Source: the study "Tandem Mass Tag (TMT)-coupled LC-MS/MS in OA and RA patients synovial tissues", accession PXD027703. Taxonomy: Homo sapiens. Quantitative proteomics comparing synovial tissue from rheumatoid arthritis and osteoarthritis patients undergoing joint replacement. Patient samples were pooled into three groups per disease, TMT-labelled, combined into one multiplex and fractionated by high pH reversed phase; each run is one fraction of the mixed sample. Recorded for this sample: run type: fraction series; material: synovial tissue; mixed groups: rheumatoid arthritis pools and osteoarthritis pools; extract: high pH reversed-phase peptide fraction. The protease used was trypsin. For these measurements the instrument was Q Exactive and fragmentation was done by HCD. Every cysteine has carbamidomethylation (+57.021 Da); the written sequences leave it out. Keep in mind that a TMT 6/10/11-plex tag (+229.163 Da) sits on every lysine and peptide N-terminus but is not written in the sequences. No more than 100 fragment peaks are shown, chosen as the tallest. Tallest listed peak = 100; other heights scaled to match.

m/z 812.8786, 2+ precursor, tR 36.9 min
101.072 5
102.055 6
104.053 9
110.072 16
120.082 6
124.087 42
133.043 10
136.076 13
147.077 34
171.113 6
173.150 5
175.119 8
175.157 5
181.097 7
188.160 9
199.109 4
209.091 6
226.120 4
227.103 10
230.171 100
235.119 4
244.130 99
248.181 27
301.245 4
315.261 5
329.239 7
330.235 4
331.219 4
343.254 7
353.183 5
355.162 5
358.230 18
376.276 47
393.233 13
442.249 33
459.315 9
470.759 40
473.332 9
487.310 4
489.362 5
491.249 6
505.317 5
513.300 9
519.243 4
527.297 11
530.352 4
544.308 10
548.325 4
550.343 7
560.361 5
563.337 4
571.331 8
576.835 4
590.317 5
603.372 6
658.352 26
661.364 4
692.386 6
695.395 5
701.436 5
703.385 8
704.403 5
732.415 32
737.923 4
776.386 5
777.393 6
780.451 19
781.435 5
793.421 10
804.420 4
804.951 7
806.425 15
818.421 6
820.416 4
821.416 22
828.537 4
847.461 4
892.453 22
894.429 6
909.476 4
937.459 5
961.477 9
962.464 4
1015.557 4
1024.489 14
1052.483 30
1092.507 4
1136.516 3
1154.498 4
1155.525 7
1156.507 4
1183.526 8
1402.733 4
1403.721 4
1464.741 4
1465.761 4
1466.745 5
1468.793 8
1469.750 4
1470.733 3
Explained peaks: y1+ at 147.077, y2+ at 244.130, b1+ at 358.230, b2+ at 544.308, b3+ at 658.352, b4+ at 821.416, b5+ at 892.453, b6+ at 1052.483, b7+ at 1183.526, y2-H2O+ at 226.120, y2-NH3+ at 227.103, a1+ at 330.235, a4+ at 793.421, a6+ at 1024.489, a7+ at 1155.525, immonium Q at 101.072, immonium M at 104.053, immonium C(cam) at 133.043, immonium Y at 136.076, intact tag at 230.171
Top candidate: QWNYACMPTPQ [very strong, 99%]
Modified residues: only the fixed ones; Error: +3.1 ppm; Cleavages seen: 9 of 10; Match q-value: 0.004; From protein: Dermatopontin (DPT, Q07507); Protein positions: 72-82; Taxon: Homo sapiens; Residues the ladder does not order: P8-T9